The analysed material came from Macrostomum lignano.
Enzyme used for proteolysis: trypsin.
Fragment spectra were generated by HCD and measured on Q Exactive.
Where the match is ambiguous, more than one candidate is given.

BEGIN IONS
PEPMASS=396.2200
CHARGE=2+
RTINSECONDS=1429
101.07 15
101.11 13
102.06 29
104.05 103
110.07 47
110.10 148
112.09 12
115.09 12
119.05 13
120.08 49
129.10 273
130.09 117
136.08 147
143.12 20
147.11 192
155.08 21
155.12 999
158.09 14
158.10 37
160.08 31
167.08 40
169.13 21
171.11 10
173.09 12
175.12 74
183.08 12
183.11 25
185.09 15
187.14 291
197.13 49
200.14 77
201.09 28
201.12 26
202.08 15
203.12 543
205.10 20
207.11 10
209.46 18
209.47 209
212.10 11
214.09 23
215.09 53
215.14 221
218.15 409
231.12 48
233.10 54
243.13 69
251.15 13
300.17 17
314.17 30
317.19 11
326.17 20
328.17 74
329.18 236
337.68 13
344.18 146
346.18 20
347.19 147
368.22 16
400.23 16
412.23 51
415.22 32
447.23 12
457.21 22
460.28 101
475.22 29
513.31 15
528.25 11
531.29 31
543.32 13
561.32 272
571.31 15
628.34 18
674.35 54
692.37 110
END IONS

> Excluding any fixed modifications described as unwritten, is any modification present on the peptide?
Nope.

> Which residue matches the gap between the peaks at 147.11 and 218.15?
The gap amounts to 71.04; the matching residue is alanine (A) at residue mass 71.04.

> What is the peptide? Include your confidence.
  VMTLEAK	0.99

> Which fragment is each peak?
147.11: y1, 218.15: y2, 347.19: y3, 460.28: y4, 561.32: y5, 692.37: y6, 231.12: b2, 129.10: y1-H2O, 130.09: y1-NH3, 200.14: y2-H2O, 201.12: y2-NH3, 329.18: y3-H2O, 543.32: y5-H2O, 674.35: y6-H2O, 337.68: y6-H2O++, 203.12: a2, 314.17: int. LEA, 326.17: int. TLE-H2O, 328.17: int. MTL-H2O, 344.18: int. TLE, 346.18: int. MTL, 415.22: int. TLEA, 475.22: int. MTLE, 101.11: immonium K, 102.06: immonium E, 104.05: immonium M

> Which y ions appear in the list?
y1, y2, y3, y4, y5 and y6.

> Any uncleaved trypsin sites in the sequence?
No missed cleavages.

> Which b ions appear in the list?
b2.